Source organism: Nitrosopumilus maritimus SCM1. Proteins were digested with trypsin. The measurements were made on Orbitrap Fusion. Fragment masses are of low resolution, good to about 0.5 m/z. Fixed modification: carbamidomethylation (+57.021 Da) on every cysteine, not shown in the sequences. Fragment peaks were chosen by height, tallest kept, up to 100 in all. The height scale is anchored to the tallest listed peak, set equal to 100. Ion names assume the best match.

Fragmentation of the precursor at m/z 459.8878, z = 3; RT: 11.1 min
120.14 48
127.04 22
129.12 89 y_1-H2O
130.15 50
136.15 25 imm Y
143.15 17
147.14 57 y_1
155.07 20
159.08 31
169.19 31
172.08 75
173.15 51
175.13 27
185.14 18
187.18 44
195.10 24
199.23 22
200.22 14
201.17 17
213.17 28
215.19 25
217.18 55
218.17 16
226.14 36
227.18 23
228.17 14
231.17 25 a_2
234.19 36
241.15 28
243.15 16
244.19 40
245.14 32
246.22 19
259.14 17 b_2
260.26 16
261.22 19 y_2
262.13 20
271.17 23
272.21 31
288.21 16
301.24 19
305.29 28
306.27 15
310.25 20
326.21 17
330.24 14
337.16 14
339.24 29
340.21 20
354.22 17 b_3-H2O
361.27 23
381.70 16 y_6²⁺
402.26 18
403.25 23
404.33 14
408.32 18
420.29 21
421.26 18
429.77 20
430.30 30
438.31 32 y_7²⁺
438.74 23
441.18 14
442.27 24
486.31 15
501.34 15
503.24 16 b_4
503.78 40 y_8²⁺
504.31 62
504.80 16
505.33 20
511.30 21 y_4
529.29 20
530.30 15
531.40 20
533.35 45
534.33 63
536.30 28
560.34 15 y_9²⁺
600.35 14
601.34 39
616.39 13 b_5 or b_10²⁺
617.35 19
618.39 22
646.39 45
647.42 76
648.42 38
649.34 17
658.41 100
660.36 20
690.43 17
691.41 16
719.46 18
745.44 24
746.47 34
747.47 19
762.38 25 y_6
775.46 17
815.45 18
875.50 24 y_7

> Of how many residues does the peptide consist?
11 residues.

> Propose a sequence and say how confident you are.
EEIMLNHSYNK, high, 99%